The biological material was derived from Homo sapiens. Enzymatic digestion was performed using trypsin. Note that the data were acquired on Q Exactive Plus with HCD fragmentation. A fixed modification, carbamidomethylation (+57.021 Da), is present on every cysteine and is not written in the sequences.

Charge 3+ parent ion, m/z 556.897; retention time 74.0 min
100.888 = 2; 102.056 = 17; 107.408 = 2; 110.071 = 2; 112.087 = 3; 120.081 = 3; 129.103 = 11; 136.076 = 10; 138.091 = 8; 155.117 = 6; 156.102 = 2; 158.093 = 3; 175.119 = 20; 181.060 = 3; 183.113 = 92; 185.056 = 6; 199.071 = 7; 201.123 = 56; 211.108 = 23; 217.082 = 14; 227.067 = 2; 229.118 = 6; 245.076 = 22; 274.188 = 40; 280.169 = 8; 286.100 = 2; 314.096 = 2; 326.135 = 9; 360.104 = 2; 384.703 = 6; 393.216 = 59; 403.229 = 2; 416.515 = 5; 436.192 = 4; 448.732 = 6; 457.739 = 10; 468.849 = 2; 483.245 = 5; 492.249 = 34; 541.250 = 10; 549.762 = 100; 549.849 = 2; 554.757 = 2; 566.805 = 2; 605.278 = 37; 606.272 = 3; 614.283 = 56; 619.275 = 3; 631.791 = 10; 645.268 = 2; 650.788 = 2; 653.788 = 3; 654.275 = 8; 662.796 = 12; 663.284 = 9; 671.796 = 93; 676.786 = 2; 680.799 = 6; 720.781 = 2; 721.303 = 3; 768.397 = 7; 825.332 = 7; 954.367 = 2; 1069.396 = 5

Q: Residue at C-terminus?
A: Arginine (R).

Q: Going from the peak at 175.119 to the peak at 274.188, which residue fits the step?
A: The spacing of 99.069 matches valine (V), whose residue mass is 99.068.

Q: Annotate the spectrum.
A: 102.056 a1; 112.087 immonium R-NH3; 158.093 y1-NH3; 175.119 y1; 201.123 a2; 211.108 b2-H2O; 217.082 int(DE-CO); 227.067 int(DE-H2O); 229.118 b2; 245.076 int(DE); 274.188 y2; 280.169 y4 2+; 326.135 b3-H2O; 360.104 int(DED); 384.703 y6-NH3 2+; 393.216 y6 2+; 403.229 y3; 448.732 y7-H2O 2+; 457.739 y7 2+; 492.249 y8-H3PO4 2+; 549.762 y9-H3PO4 2+; 614.283 y10-H3PO4 2+; 671.796 y11-H3PO4 2+; 720.781 y11 2+; 768.397 y6-NH3

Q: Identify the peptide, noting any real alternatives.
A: EVDEDS(+79.97)EPEREVR
P(correct): 0.99

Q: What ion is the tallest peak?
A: Peak m/z 549.762 -> y9-H3PO4 2+: the last 9 residues (DSEPEREVR), charge 2+ after loss of phosphoric acid.

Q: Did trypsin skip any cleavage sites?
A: Cleavage was missed after R10, for a total of 1.